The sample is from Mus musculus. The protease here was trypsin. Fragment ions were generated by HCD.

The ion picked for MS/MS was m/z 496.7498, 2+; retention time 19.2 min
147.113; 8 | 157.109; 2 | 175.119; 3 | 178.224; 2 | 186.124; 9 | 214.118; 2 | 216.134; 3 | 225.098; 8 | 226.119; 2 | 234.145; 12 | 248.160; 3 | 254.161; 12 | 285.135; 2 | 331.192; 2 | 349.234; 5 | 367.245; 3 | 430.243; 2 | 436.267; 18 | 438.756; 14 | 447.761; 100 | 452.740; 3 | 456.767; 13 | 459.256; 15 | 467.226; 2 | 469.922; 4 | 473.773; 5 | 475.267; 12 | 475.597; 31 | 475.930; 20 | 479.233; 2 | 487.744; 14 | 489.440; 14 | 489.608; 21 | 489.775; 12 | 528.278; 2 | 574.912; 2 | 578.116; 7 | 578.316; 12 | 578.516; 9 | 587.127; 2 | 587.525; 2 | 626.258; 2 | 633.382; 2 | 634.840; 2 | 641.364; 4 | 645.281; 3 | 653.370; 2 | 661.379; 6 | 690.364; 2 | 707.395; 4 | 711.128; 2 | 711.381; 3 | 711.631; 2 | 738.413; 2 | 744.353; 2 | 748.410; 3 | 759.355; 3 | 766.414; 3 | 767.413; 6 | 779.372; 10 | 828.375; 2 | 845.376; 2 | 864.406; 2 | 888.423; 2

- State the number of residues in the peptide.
  8 residues.

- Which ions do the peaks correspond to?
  {"y1": 147.113, "y2": 234.145, "y4": 459.256, "y5": 626.258, "b2": 254.161, "b3": 367.245, "b6": 759.355, "y2-H2O": 216.134, "y5-H3PO4": 528.278, "y6-H3PO4": 641.364, "y7-H3PO4": 738.413, "b3-H2O": 349.234, "b4-H3PO4": 436.267, "b6-H3PO4": 661.379, "b6-H3PO4²⁺": 331.192, "b7-H3PO4": 748.410, "b7-H2O": 828.375, "precursor-H3PO4²⁺": 447.761, "precursor-H2O²⁺": 487.744, "internal-PQ": 226.119}

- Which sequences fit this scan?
  RPLS[Phospho]PQSK - confident

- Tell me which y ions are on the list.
  y1, y2, y4 and y5.